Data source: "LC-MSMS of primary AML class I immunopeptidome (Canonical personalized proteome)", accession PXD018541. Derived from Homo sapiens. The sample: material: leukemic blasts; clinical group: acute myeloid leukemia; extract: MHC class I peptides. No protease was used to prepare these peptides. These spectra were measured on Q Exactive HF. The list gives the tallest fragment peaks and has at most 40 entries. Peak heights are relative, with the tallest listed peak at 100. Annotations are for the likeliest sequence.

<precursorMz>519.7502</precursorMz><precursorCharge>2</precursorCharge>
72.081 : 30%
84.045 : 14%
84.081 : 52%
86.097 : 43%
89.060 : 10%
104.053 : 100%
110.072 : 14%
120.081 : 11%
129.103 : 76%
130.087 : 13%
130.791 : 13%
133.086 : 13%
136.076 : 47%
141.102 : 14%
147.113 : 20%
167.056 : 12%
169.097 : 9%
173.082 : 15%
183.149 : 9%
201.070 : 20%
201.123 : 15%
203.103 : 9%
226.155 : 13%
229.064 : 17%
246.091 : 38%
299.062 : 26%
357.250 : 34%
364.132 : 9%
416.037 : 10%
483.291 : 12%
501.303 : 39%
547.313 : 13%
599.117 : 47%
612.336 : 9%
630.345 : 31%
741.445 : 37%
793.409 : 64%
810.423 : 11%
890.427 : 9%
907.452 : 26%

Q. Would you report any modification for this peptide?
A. Negative.

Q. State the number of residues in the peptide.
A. 9 residues in total.

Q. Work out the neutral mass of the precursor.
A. M = (m/z − 1.00728) × 2 = 1037.486 Da.

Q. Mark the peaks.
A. 147.113: y1, 357.250: y3, 501.303: y5, 630.345: y6, 793.409: y7, 907.452: y8, 246.091: b2, 129.103: y1-18, 130.087: y1-17, 483.291: y5-18, 612.336: y6-18, 890.427: y8-17, 229.064: b2-17, 84.045: Imm-E-18, 84.081: Imm-K-17, 86.097: Imm-L/I, 104.053: Imm-M, 136.076: Imm-Y

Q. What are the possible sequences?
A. MNYEGSPIK (prob. 0.99)

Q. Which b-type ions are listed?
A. b2.

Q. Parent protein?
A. Nucleophosmin (NPM1, P06748), residues 65 to 73.